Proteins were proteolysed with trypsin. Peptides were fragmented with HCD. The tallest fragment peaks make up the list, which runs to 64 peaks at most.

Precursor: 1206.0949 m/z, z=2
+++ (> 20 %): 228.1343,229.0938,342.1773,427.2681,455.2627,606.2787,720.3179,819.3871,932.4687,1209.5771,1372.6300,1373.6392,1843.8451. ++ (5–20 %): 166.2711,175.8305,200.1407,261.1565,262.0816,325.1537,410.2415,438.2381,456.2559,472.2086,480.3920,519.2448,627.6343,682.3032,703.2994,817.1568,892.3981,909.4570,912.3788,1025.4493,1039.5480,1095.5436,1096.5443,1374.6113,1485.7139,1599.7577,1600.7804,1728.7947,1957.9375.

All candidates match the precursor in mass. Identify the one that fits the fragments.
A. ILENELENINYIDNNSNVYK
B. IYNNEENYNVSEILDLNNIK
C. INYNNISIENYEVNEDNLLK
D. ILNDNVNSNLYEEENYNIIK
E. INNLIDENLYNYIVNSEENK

Select E (INNLIDENLYNYIVNSEENK). Match counts for b and y ions: 0 for A, 0 for B, 3 for C, 0 for D and 17 for E.

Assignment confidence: almost certain
Peaks accounted for: y2 = 261.1565, y4 = 519.2448, y5 = 606.2787, y6 = 720.3179, y7 = 819.3871, y8 = 932.4687, y9 = 1095.5436, y10 = 1209.5771, y11 = 1372.6300, y12 = 1485.7139, y13 = 1599.7577, y14 = 1728.7947, y15 = 1843.8451, b2 = 228.1343, b3 = 342.1773, b4 = 455.2627, b9 = 1039.5480, y6-NH3 = 703.2994, b3-NH3 = 325.1537, b4-NH3 = 438.2381, a2 = 200.1407, a4 = 427.2681, internal NN = 229.0938, internal IDEN = 472.2086, y9 iso1 = 1096.5443, y11 iso1 = 1373.6392